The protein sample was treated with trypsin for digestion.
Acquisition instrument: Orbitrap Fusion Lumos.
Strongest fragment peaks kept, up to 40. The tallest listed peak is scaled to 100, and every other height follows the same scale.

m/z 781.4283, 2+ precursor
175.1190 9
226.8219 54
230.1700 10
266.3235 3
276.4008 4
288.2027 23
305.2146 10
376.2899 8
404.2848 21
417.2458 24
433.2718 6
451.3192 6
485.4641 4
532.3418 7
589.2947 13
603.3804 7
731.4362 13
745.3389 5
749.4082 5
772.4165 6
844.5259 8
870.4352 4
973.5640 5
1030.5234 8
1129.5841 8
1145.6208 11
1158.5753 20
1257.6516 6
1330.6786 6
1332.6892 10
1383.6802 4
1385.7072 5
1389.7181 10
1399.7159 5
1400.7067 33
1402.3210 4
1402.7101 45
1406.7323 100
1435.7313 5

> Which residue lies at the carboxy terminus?
Arginine (R)

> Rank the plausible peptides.
[+304.2071]-VQAQIQ[+0.9840]GDEIR (0.99)

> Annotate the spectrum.
y1 (175.1190) | y2 (288.2027) | intact tag (305.2146) | a1 (376.2899) | b1 (404.2848) | y3 (417.2458) | b2 (532.3418) | y5 (589.2947) | b3 (603.3804) | b4 (731.4362) | precursor-H2O(2+) (772.4165) | b5 (844.5259) | b6 (973.5640) | y9 (1030.5234) | b8 (1145.6208) | y10 (1158.5753)

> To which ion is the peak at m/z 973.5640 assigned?
That peak, m/z 973.5640, is b6: the first 6 residues (VQAQIQ), charge 1+.

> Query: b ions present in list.
b1, b2, b3, b4, b5, b6 and b8.

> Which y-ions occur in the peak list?
y1, y2, y3, y5, y9 and y10.

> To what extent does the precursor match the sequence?
The calculated value is m/z 781.4289, and the resulting error is -0.8 ppm.